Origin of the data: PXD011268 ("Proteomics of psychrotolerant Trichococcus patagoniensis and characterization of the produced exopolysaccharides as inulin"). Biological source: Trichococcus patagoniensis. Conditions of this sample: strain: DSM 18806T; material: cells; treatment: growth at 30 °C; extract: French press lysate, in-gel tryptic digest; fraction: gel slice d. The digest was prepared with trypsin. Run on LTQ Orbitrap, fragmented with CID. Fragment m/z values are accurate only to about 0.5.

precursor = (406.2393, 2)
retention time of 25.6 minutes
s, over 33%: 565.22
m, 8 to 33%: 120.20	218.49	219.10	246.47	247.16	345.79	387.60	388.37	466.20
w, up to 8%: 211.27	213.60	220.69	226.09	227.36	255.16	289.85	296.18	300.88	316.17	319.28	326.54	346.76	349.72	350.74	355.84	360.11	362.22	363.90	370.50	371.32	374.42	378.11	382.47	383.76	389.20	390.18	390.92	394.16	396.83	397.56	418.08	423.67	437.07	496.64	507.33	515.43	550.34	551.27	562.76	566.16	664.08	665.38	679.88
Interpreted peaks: y4 = 466.20; y5 = 565.22; b2 = 247.16; b6 = 665.38; a2 = 219.10
Peptide call: FVVGYVK (good, 95%)
Molecular formula: C41H62N8O9
Calculated mass: 810.4640 Da
Matched intensity: 49%
Bond coverage: 3 of 6
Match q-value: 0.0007
Protein match: tRNA-binding protein (C8U37_10147, A0A2T5IQW1)
Species: Trichococcus patagoniensis